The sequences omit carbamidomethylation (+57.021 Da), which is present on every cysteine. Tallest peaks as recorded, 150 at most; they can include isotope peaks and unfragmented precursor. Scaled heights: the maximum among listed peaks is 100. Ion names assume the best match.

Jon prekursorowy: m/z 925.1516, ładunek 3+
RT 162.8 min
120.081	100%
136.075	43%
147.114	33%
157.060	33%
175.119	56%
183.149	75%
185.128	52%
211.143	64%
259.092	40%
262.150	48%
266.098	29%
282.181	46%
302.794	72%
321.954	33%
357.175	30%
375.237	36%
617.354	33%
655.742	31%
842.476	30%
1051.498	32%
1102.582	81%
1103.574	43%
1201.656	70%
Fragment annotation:
- immonium F, 120.081
- y1, 175.119
- b2, 185.128
- internal-EE, 259.092
- y2, 262.150
- internal-ELN, 357.175
- y3, 375.237
- y9, 1102.582
- y10, 1201.656
Possible identities:
#1 IAFQDATIEELNQVVTQQQIEISR (0.90)
Modifications: none | Share of listed intensity explained: 46% | Cleavages seen: 6 of 23 | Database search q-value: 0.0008 | Source protein: Protein SlyX (slyX, B4EYW6) | Protein positions: 17-40 | Neutral mass: 2772.433 Da

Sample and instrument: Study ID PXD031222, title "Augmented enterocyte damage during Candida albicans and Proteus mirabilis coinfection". Species listed for the study: Candida albicans and Proteus mirabilis HI4320. Conditions of this sample: strain: HI4320; medium: KBM cell culture medium; treatment: none (unconditioned medium); time: 5 h. Digestion: trypsin. These spectra were measured on Q Exactive HF.